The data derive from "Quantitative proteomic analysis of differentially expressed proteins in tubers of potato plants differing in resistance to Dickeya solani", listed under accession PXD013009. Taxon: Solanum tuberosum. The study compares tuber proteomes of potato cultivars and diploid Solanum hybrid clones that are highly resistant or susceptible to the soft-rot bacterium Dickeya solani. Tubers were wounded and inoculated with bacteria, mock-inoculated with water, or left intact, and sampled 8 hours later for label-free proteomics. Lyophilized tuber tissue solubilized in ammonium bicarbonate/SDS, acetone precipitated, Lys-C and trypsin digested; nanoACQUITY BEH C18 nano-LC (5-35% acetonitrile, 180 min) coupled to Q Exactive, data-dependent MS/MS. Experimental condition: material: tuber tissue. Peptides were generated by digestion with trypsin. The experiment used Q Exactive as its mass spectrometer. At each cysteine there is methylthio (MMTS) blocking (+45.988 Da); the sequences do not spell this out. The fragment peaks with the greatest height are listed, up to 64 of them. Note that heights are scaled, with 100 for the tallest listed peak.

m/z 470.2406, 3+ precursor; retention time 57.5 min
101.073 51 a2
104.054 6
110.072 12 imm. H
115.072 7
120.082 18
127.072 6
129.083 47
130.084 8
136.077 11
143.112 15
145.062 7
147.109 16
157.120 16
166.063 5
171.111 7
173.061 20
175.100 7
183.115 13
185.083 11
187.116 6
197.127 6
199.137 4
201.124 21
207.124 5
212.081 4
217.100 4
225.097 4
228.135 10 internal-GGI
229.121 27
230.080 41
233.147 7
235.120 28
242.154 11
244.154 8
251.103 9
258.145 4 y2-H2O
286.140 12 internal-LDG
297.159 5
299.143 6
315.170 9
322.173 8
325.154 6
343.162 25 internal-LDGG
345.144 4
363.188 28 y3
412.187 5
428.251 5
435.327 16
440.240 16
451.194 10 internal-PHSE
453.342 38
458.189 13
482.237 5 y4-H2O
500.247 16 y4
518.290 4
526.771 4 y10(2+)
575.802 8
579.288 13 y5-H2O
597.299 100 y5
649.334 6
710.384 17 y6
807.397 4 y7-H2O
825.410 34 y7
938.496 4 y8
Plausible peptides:
  GALDGGIDIPHSEK	50%
  GALDGGLDIPHSEK	50%
Measured neutral mass: 1407.700 Da